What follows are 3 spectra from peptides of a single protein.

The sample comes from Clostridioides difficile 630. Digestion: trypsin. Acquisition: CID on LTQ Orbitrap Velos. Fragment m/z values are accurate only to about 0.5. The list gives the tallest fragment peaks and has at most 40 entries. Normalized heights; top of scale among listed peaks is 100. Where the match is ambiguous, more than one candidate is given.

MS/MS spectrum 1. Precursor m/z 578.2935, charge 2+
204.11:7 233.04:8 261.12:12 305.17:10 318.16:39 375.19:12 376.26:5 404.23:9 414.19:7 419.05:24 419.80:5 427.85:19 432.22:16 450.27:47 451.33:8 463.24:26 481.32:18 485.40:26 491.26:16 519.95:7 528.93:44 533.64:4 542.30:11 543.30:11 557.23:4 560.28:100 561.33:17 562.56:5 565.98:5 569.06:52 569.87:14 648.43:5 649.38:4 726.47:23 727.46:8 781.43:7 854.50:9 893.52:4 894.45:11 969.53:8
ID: VSDQFEFRK
Confidence: secure
Peak annotations:
y3 450.27
y5 726.47
y6 854.50
y6++ 427.85
y7 969.53
y7++ 485.40
y8++ 528.93
y3-H2O 432.22
y8-H2O++ 519.95
b5-NH3 560.28
prec-H2O++ 569.06
y3 isotope 451.33
b5-NH3 isotope 561.33
y5 isotope 727.46

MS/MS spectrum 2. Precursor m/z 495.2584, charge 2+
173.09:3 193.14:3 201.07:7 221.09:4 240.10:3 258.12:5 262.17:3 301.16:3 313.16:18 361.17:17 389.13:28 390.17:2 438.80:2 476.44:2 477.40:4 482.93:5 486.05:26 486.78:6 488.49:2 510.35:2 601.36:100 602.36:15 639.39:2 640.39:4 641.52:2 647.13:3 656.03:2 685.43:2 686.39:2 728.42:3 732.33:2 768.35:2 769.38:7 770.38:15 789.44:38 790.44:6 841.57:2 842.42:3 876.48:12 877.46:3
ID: ISGMPEISR
Confidence: secure
Peak annotations:
y2 262.17
y5 601.36
y5++ 301.16
y6 732.33
y7 789.44
y8 876.48
y8++ 438.80
b2 201.07
b3 258.12
b4 389.13
b7 728.42
b3-H2O 240.10
a2 173.09
a4 361.17
b4 isotope 390.17
y5 isotope 602.36
y7 isotope 790.44
y8 isotope 877.46

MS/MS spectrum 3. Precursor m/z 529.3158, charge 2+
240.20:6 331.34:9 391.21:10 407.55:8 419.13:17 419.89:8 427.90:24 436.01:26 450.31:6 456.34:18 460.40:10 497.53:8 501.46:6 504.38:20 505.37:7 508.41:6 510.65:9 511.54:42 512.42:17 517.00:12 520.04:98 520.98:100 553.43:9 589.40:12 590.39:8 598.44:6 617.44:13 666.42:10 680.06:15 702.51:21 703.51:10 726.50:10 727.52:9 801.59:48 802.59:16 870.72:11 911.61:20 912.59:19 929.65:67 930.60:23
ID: KQVIEEALK
Confidence: secure
Peak annotations:
y3 331.34
y4 460.40
y5 589.40
y6 702.51
y7 801.59
y8 929.65
b5 598.44
b8 911.61
b2-NH3 240.20
b8++ or y8-H2O++ 456.34
prec-H2O++ 520.04
y6 isotope 703.51
y7 isotope 802.59
y8 isotope 930.60

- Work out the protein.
  Probable butyrate kinase (buk, Q18CK3).

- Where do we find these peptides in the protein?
  VSDQFEFRK (46-54), KQVIEEALK (54-62), ISGMPEISR (144-152).

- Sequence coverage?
  The sequence coverage is 26 of 359 residues, equal to 7%.